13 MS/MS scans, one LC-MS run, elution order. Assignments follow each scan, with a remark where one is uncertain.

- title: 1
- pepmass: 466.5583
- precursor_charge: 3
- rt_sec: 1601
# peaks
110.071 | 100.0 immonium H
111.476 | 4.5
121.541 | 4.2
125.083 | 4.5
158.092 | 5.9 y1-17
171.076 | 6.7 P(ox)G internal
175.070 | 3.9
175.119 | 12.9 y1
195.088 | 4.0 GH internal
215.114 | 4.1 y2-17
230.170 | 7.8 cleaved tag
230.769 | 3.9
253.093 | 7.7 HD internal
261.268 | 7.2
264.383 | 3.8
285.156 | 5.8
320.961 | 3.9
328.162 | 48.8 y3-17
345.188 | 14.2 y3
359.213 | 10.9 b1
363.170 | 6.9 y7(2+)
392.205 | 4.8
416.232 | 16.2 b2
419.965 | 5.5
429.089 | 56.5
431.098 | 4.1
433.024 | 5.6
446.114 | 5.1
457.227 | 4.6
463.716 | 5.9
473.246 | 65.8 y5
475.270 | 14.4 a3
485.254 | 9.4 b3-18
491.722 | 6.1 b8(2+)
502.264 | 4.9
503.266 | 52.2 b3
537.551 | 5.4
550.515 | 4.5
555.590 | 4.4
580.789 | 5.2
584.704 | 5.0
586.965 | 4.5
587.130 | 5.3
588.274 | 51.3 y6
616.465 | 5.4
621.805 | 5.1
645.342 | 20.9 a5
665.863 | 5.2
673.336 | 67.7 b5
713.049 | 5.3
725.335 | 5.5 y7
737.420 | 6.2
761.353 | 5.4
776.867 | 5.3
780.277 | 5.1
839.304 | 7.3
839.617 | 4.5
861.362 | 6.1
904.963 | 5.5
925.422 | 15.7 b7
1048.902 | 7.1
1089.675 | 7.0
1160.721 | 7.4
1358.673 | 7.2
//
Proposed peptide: (tmt)-EGSP(ox)GHDGAP(ox)GR
Est. probability: 75%

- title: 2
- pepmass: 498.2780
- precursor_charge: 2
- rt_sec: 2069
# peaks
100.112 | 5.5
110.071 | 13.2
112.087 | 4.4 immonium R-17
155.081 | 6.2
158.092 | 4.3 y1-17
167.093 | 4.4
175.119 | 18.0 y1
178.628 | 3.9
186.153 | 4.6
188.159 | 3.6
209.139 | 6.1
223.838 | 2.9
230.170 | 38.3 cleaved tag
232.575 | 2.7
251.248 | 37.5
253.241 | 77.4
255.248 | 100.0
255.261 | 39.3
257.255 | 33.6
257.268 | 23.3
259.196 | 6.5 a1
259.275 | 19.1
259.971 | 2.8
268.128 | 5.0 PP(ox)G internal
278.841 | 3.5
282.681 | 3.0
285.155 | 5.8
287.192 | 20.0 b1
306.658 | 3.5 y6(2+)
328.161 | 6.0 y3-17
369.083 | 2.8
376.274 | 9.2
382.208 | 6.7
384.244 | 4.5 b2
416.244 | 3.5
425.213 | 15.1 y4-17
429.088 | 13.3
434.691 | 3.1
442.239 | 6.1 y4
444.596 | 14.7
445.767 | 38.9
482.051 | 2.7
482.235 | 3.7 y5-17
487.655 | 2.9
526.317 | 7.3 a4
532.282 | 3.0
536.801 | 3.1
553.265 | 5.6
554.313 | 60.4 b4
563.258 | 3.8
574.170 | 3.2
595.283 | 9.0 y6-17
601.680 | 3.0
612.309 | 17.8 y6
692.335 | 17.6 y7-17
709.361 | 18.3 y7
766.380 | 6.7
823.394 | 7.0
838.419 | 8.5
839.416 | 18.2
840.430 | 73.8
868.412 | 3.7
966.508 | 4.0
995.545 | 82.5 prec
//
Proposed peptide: (tmt)-GPP(ox)GPP(ox)GR
Est. probability: 50%

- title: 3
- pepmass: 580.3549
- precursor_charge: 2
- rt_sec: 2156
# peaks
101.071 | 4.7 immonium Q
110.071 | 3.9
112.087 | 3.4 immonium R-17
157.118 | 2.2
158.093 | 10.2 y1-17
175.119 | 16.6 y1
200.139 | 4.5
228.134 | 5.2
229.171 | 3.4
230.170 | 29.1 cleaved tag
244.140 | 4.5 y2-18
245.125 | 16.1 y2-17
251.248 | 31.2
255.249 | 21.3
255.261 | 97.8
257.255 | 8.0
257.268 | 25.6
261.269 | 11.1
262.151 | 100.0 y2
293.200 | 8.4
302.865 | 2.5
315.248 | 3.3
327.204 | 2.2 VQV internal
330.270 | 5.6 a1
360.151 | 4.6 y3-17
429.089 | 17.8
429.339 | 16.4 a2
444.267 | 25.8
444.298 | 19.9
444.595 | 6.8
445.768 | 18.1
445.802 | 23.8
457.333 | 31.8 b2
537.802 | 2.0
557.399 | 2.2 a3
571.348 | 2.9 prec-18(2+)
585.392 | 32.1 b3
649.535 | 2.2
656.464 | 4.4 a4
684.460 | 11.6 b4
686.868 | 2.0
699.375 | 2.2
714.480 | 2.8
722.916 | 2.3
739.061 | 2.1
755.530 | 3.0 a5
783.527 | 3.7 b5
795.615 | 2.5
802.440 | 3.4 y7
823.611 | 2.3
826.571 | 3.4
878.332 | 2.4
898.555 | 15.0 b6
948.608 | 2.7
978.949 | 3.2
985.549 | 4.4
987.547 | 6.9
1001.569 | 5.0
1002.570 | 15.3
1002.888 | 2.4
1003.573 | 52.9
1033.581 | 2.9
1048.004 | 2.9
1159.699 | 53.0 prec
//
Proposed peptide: K(tmt)VQVVDSR
Est. probability: 85%
Also possible: (tmt)-KVQVVDSR, probability 5%

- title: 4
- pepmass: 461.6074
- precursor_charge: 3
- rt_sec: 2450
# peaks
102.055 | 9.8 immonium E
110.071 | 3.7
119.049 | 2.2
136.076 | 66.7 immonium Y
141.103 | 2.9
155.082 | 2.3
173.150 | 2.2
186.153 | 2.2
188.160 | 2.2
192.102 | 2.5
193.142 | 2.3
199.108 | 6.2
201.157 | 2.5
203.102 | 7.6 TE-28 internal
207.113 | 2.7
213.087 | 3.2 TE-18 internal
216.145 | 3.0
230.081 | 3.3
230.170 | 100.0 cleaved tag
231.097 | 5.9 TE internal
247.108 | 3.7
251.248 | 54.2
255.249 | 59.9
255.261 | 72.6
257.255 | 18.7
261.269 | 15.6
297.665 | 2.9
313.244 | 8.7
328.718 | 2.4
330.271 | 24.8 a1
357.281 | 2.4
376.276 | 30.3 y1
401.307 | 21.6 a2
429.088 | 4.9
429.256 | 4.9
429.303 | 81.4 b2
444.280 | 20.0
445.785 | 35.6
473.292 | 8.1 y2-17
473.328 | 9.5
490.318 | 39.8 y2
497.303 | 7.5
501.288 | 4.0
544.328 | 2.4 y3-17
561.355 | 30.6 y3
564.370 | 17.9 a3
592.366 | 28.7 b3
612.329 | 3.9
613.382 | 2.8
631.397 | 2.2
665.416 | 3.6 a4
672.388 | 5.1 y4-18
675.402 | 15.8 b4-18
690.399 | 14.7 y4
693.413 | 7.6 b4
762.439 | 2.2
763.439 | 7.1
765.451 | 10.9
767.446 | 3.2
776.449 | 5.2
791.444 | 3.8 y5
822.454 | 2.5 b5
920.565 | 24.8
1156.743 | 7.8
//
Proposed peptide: K(tmt)AYTEANK(tmt)
Est. probability: 90%
Also possible: (tmt)-KAYTEANK(tmt), probability 5%

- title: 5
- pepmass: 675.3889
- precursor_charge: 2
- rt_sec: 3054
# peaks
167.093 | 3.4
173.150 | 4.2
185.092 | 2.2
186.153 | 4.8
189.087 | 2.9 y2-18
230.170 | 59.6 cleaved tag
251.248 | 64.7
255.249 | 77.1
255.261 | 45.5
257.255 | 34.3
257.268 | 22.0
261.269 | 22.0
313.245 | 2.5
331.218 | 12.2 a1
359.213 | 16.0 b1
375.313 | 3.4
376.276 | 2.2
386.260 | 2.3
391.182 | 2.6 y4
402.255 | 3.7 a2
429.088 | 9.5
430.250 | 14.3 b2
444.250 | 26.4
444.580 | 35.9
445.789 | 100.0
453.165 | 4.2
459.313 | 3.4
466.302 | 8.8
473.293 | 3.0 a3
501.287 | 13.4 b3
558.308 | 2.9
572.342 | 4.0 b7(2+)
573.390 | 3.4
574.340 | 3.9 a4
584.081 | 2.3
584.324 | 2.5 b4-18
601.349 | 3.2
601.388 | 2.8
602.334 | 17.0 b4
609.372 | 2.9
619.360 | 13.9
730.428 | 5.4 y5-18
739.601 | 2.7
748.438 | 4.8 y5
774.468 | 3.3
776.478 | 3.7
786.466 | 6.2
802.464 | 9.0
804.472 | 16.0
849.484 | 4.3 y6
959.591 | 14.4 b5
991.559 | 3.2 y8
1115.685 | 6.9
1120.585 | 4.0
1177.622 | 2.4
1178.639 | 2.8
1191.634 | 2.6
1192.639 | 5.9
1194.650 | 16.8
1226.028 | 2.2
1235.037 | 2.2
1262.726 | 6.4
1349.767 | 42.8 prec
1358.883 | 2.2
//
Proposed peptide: (tmt)-EAATK(tmt)PSTS
Est. probability: 85%

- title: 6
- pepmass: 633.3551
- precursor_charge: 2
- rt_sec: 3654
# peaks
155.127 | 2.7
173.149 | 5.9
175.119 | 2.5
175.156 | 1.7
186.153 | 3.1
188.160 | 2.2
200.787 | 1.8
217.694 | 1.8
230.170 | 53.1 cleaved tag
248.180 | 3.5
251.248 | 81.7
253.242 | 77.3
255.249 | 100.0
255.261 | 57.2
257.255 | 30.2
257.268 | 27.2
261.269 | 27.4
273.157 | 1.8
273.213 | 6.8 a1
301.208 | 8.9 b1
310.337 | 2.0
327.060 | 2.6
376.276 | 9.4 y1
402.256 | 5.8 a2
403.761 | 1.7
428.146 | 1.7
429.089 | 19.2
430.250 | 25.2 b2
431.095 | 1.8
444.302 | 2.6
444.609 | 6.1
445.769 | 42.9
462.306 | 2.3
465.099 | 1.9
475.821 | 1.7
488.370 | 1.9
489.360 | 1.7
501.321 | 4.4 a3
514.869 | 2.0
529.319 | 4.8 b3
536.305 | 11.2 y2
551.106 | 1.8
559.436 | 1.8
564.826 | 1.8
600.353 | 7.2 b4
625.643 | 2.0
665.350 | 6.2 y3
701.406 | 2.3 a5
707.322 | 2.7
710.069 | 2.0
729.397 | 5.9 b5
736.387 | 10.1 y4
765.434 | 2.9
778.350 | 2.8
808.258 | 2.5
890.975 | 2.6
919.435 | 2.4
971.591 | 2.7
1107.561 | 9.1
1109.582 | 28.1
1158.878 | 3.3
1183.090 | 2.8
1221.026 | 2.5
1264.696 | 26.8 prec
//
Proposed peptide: (tmt)-AEVAEC(cam)K(tmt) as its M+1 isotope
Est. probability: 80%

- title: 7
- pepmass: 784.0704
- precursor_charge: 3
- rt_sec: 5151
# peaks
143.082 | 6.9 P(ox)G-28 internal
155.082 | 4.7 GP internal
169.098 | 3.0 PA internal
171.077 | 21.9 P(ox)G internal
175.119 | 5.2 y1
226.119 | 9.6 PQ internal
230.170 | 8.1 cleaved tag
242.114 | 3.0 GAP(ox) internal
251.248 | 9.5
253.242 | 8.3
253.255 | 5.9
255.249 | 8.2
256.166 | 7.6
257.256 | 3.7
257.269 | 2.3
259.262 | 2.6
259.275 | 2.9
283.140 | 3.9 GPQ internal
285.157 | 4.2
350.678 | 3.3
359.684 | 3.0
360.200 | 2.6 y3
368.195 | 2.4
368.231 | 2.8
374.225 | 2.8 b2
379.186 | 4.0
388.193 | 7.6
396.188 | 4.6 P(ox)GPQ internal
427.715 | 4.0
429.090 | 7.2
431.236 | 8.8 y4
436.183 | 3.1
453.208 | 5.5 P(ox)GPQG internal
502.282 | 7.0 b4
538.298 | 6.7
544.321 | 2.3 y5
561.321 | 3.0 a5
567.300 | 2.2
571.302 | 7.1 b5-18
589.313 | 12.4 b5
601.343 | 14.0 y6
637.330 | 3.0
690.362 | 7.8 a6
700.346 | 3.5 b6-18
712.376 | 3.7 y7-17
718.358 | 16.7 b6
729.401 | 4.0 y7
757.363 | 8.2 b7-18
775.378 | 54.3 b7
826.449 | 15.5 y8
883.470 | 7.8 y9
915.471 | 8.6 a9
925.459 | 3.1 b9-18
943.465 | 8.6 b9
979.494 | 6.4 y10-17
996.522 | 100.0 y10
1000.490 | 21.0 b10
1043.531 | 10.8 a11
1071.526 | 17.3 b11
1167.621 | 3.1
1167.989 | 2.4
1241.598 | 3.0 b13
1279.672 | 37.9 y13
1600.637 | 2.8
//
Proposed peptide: (tmt)-GSAGSEGPAGAP(ox)GIP(ox)GPQGIAGQR
Est. probability: 75%

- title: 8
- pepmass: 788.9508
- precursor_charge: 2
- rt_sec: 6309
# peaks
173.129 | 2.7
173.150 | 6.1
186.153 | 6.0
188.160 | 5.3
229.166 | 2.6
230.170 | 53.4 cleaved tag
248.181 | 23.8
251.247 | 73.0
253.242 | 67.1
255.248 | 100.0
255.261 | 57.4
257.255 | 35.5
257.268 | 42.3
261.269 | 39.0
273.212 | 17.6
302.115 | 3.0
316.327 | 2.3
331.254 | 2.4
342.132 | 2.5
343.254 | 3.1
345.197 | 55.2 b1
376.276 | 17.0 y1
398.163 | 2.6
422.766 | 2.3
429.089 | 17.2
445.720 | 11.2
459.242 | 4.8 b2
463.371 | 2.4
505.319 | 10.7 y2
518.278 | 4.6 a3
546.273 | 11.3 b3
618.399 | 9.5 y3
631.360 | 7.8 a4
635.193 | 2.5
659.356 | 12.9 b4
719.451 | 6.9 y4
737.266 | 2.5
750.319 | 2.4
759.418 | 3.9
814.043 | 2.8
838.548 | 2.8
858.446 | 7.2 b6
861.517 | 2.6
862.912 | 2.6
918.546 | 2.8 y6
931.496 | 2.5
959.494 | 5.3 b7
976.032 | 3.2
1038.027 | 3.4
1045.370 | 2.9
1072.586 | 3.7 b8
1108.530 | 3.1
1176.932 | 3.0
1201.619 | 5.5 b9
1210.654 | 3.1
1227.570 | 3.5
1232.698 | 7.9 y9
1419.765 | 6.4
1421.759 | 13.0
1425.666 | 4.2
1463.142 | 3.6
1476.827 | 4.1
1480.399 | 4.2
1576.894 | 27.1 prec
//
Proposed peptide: (tmt)-N(deam)NSLQATLEK(tmt)
Est. probability: 99%

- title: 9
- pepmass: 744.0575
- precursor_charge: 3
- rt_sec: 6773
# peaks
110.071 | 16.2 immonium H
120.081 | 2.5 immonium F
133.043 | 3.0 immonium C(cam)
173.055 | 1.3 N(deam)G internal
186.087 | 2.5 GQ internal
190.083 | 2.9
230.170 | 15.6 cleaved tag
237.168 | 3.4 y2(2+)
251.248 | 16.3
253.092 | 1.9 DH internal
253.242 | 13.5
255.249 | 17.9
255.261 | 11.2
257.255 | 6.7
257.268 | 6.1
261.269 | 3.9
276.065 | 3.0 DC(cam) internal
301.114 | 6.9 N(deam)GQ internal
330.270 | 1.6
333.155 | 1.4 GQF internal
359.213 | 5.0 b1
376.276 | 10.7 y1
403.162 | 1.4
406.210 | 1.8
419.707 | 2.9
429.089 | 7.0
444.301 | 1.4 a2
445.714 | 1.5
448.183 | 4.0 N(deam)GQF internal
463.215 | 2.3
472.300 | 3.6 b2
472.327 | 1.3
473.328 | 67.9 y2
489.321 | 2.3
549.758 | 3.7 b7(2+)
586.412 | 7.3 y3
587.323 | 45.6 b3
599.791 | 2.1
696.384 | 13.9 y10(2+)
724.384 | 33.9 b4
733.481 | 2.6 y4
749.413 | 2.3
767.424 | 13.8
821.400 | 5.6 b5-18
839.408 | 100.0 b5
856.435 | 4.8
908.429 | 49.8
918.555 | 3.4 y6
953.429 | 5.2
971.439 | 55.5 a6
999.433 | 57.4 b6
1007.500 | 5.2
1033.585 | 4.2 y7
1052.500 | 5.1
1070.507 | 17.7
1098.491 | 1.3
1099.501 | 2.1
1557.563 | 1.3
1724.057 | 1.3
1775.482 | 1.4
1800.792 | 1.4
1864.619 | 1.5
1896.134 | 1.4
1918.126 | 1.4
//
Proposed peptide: (tmt)-EIDHDC(cam)VVN(deam)GQFLPK(tmt)
Est. probability: 90%

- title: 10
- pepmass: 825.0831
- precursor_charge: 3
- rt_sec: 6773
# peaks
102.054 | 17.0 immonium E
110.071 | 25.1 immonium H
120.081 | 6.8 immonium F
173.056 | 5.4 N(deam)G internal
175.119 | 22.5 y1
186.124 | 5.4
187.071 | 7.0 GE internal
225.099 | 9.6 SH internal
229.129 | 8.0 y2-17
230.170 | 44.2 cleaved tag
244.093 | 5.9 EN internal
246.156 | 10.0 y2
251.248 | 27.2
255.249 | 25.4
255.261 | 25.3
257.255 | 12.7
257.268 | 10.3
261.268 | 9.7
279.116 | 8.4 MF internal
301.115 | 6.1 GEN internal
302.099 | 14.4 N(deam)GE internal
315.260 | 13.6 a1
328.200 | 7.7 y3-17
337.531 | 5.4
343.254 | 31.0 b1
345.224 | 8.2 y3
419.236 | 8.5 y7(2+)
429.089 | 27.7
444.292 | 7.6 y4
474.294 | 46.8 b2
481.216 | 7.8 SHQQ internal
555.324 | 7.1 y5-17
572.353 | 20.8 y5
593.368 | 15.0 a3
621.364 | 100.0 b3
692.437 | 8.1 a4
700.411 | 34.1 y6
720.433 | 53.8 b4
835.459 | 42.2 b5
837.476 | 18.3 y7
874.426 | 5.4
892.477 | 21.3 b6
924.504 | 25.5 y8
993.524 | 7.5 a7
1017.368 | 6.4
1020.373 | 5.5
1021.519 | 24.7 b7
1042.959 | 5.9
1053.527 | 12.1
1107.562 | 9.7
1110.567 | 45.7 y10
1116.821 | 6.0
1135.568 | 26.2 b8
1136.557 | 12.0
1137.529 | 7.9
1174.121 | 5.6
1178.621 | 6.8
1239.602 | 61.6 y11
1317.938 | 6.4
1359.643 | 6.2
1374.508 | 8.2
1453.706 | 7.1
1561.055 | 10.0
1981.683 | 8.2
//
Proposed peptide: (tmt)-LMFVN(deam)GENVEGESHQQVVAR
Est. probability: 99%

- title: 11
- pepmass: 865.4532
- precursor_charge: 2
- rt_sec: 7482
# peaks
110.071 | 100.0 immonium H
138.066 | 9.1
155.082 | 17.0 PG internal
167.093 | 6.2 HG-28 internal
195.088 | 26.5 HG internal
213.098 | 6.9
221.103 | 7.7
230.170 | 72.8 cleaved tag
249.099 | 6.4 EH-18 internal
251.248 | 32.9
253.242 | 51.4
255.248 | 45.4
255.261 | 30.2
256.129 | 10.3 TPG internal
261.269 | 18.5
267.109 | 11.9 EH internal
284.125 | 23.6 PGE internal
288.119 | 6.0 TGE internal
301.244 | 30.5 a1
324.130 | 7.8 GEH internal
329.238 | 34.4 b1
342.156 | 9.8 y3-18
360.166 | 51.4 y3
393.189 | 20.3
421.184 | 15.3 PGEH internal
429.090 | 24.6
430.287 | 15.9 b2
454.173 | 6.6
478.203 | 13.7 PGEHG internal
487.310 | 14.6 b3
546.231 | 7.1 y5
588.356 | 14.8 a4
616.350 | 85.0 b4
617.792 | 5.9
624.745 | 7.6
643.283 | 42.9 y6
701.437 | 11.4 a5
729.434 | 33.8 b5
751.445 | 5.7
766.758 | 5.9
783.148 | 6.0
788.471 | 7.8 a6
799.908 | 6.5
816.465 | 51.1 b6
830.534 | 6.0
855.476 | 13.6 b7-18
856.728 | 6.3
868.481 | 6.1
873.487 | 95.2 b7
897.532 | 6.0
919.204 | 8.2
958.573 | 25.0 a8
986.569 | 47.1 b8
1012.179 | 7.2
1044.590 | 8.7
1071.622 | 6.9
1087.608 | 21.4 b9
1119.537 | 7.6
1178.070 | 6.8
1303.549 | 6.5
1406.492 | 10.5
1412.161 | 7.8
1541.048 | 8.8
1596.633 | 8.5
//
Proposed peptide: (tmt)-VTGEISGLTPGEHGF
Est. probability: 99%

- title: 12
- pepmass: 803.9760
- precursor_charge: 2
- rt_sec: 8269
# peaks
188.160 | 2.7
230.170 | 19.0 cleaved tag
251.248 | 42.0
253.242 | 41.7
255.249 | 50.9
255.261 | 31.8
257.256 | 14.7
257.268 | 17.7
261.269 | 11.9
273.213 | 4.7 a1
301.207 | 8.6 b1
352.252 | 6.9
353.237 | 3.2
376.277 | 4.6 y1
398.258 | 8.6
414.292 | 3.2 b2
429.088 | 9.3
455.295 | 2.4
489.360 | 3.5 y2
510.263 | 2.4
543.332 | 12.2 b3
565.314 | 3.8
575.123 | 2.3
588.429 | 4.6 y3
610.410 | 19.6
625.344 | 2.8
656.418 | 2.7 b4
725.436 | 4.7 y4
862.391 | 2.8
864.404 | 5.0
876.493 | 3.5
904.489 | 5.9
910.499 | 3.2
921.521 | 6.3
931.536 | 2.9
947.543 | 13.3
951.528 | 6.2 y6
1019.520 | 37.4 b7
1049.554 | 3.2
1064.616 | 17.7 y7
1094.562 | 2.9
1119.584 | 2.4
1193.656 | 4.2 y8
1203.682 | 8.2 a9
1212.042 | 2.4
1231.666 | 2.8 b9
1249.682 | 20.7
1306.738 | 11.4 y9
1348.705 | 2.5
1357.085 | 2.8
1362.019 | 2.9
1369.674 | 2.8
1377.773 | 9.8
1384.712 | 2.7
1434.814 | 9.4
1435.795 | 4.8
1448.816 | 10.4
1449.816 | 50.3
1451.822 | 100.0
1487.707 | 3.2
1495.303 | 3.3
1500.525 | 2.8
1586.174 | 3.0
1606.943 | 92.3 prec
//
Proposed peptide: (tmt)-ALELPEDVIK(tmt) plus a sodium ion in place of a proton (+21.982 Da), site not determined
Est. probability: 90%

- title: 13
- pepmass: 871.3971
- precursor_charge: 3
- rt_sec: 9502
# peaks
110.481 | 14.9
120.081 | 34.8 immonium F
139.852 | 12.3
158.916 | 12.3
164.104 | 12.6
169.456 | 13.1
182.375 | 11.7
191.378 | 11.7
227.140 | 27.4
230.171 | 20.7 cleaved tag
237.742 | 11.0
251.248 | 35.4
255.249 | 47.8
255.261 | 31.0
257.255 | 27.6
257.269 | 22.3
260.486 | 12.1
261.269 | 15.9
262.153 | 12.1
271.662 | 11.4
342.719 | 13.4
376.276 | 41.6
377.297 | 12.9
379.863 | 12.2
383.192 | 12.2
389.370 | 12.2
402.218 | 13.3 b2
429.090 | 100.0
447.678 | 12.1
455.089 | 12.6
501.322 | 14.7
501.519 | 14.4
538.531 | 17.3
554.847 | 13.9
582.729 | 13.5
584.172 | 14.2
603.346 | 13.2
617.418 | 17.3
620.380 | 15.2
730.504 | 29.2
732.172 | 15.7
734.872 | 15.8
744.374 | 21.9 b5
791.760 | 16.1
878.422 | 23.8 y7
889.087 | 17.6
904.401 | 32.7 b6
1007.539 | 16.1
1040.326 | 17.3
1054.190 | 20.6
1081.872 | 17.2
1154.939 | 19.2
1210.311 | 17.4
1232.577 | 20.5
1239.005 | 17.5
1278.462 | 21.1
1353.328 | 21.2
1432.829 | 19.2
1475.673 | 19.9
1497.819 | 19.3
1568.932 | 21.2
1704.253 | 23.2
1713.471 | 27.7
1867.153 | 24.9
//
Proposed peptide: (tmt)-GDLNDC(cam)FIPC(cam)TPN(deam)GC(cam)MELIR
Est. probability: 40%

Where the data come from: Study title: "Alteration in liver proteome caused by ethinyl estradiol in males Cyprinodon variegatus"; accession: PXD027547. Material from Cyprinodon variegatus was analysed. Conditions of this sample: run type: fraction series; material: liver; sex: male; TMT mix: 5 ethinyl estradiol 100 ng/L pools and 5 solvent control (DMSO) pools; time: 7 days exposure. For digestion, trypsin was used. Instrument = LTQ Orbitrap Elite.